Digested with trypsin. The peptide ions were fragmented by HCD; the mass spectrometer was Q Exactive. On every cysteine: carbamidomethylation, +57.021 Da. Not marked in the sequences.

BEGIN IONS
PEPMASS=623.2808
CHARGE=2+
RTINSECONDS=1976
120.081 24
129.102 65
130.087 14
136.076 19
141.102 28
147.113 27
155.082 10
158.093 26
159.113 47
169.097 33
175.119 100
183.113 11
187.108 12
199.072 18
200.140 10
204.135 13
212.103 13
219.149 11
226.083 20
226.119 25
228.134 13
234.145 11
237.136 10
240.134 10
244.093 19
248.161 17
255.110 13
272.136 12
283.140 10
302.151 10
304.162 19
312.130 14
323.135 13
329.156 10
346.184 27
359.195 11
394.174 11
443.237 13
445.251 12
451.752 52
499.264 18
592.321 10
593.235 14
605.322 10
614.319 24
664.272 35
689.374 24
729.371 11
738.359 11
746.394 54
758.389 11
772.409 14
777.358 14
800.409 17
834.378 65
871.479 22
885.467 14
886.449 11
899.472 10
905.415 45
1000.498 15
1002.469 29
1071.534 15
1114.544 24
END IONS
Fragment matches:
  158.093 y1-NH3
  175.119 y1
  226.083 b2-H2O
  226.119 internal-PAG
  244.093 b2
  283.140 internal-NPA
  304.162 y2
  323.135 b3-H2O
  394.174 b4-H2O
  593.235 y4
  664.272 y5
  777.358 y6
  834.378 y7
  905.415 y8
  1002.469 y9
Best hit: ENPAGLACEER
Chance of being right: 0.99
PTMs: only the fixed ones | Calculated monoisotopic mass: 1244.5456 Da | Error: +1.2 ppm | Cleavages seen: 8 of 10 | Measured neutral mass: 1244.547 Da